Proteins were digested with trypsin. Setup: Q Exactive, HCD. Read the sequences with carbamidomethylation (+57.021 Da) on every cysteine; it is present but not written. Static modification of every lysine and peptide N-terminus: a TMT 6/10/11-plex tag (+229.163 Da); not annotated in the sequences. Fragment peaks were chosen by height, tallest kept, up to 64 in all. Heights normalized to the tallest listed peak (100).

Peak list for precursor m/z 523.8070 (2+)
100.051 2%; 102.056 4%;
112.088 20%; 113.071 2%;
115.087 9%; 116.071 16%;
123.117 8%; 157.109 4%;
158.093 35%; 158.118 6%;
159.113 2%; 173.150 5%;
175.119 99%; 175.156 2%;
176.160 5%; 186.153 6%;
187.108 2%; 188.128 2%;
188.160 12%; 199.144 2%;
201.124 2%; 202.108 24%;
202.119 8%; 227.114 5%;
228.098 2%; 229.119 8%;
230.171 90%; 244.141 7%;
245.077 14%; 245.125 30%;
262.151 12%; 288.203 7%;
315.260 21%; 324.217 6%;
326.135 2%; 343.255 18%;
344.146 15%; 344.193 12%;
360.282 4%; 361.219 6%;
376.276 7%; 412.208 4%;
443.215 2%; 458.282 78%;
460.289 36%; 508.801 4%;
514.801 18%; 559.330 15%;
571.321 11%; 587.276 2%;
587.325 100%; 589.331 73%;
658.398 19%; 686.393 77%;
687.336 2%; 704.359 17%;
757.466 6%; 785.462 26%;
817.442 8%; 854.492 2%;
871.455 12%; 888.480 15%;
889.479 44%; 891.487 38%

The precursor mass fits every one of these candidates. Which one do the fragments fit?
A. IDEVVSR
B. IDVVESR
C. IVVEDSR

Best fit: A

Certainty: 99%
Identified fragments:
* 587.325 = b3
* 175.119 = y1
* 230.171 = tag ion
* 458.282 = b2
* 686.393 = b4
* 589.331 = y5
* 460.289 = y4
* 158.093 = y1-NH3
* 245.125 = y2-NH3
* 785.462 = b5
* 315.260 = a1
* 112.088 = imm(R-NH3)
* 658.398 = a4
* 343.255 = b1
* 514.801 = prec-H2O^2+
* 704.359 = y6
* 559.330 = a3
* 344.146 = int(DEV)
* 245.077 = int(DE)
* 262.151 = y2
* 344.193 = y3-NH3
* 571.321 = y5-H2O
* 229.119 = int(EV)
* 244.141 = y2-H2O
* 361.219 = y3
* 757.466 = a5
* 157.109 = y1-H2O
* 102.056 = imm(E)
* 201.124 = int(EV-CO)
* 687.336 = y6-NH3
* 443.215 = int(DEVV)
* 326.135 = int(DEV-H2O)
* 187.108 = int(VS)
* 199.144 = int(VV)
* 159.113 = int(VS-CO)